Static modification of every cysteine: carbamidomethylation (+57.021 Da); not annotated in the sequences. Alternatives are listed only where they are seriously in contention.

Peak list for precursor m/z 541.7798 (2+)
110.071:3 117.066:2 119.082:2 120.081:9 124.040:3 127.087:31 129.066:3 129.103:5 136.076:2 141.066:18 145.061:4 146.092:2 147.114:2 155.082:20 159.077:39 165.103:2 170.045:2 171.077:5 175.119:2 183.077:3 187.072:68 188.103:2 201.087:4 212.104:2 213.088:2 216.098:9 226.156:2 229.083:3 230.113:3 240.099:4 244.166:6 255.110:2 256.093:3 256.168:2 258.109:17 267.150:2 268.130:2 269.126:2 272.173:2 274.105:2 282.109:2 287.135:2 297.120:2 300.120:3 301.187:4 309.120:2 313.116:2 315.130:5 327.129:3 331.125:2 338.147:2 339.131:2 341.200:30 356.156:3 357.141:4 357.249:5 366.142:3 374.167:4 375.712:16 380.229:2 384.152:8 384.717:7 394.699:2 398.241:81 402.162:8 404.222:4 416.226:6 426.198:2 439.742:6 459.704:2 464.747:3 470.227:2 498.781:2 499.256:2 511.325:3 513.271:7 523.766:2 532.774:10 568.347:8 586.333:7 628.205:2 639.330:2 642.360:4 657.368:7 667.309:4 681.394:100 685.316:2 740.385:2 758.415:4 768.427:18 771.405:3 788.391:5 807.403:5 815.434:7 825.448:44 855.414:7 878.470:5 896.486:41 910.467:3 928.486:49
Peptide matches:
  GEAGSP[+15.9949]GIPGPK [0.90]
Elemental formula: C46H75N13O17
Intensity explained: 74%
Bonds covered: 11 of 11
Protein's organism: Mus musculus
Peak labels:
117.066 int(GS-CO)
127.087 int(PG-CO)
129.066 int(AG)
129.103 y1-H2O
145.061 int(GS)
147.114 y1
155.082 int(PG)
159.077 a2
171.077 int(P[+15.9949]G)
183.077 int(EA-H2O)
187.072 b2
201.087 int(EA)
216.098 int(AGS)
226.156 y2-H2O
230.113 a3
240.099 b3-H2O
244.166 y2
258.109 b3
287.135 a4
297.120 b4-H2O
301.187 y3
315.130 b4
341.200 y7++
374.167 a5
375.712 y8-H2O++
380.229 y4-H2O
384.152 b5-H2O
384.717 y8++
398.241 y4
402.162 b5
404.222 y9-H2O++
439.742 y10-H2O++
511.325 y5
513.271 y11++
532.774 precursor-H2O++
568.347 y6
667.309 b8-H2O
681.394 y7
685.316 b8
768.427 y8
825.448 y9
878.470 y10-H2O
896.486 y10

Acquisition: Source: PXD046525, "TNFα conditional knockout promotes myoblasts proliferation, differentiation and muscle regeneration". Sample species: Mus musculus. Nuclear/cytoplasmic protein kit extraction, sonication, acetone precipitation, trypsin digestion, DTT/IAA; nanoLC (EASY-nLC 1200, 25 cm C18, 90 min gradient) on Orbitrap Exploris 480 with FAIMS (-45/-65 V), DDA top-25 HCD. Recorded for this sample: material: primary myoblasts; genotype: floxed control (Tnf flox); time: 2 days differentiation; extract: nuclear protein fraction. Enzymatic digestion was performed using trypsin. The fragmentation method was HCD, and the measurements were made on Orbitrap Exploris 480.